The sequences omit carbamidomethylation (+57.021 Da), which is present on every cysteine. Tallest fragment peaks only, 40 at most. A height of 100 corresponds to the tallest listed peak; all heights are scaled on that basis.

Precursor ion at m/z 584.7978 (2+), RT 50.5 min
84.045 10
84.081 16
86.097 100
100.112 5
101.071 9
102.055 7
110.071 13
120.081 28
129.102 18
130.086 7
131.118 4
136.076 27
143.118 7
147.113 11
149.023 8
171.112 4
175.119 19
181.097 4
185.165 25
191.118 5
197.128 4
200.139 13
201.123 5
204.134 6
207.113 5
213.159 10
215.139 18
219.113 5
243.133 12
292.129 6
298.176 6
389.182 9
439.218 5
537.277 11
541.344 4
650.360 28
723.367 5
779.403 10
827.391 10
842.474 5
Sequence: IVEPYQYEK
Estimated confidence: 99%
Molecular formula: C55H81N11O17 | Calculated mass: 1167.5812 Da | Matched intensity: 52% | Bonds covered: 4 of 8 | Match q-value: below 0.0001 | Protein: Protein kinase domain-containing protein (A0A3Q0KTA0) | Residues: 467-475 | Species: Schistosoma mansoni | Neutral mass: 1167.581 Da | Residues whose order the peaks leave open: I1-V2, P4-Q6, Y7-E8
Peaks accounted for:
84.045 10 immonium E-H2O
84.081 16 immonium K-NH3
86.097 100 immonium L/I
100.112 5 none
101.071 9 immonium Q
102.055 7 immonium E
110.071 13 none
120.081 28 none
129.102 18 y1-H2O
130.086 7 y1-NH3
131.118 4 none
136.076 27 immonium Y
143.118 7 none
147.113 11 y1
149.023 8 none
171.112 4 none
175.119 19 none
181.097 4 none
185.165 25 a2
191.118 5 none
197.128 4 none
200.139 13 none
201.123 5 none
204.134 6 none
207.113 5 none
213.159 10 b2
215.139 18 none
219.113 5 none
243.133 12 none
292.129 6 none
298.176 6 none
389.182 9 PYQ internal
439.218 5 y3
537.277 11 none
541.344 4 none
650.360 28 none
723.367 5 none
779.403 10 none
827.391 10 y6
842.474 5 none

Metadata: Sample origin: Schistosoma mansoni. Experimental condition: material: male posterior third (back end); time: adult, 45 days after mouse infection; sex: male. The protein sample was treated with trypsin for digestion.